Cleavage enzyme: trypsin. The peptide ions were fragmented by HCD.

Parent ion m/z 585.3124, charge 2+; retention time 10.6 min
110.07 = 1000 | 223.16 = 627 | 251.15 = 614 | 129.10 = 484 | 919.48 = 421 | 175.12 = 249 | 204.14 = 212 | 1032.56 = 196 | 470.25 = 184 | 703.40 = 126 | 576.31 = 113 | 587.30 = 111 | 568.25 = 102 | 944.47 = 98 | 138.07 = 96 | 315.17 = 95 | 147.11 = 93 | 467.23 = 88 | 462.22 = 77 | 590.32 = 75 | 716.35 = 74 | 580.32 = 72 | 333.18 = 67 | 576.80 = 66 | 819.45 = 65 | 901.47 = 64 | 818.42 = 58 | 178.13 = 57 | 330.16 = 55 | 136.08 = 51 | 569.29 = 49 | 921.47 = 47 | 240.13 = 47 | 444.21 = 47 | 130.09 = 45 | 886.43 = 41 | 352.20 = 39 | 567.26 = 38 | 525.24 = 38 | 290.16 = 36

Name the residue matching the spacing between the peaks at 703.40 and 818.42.
The distance between the peaks is 115.02, which fits the residue mass of aspartate (D), 115.03.

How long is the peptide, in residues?
Peptide length = 10 residues.

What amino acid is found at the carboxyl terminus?
K, lysine.

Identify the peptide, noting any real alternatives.
1. HLTDLKEEGK - 85%
2. HITDLKEEGK - 15%
The sequence fits with Ile and with Leu.

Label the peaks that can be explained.
110.07 -> H immonium | 129.10 -> y1-H2O | 130.09 -> y1-NH3 | 147.11 -> y1 | 204.14 -> y2 | 223.16 -> a2 | 251.15 -> b2 | 315.17 -> y3-H2O | 330.16 -> int LTD | 333.18 -> y3 | 352.20 -> b3 | 444.21 -> y4-H2O | 462.22 -> y4 | 467.23 -> b4 | 576.31 -> precursor-H2O 2+ | 576.80 -> precursor-NH3 2+ | 580.32 -> b5 | 590.32 -> y5 | 703.40 -> y6 | 818.42 -> y7 | 819.45 -> b7-H2O | 901.47 -> y8-H2O | 919.48 -> y8 | 1032.56 -> y9

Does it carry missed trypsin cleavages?
The chain stayed uncut after K6, which makes 1.

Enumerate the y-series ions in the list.
y1, y2, y3, y4, y5, y6, y7, y8 and y9.

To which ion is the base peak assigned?
m/z: 110.07 | Ion: H immonium | Description: the immonium ion of histidine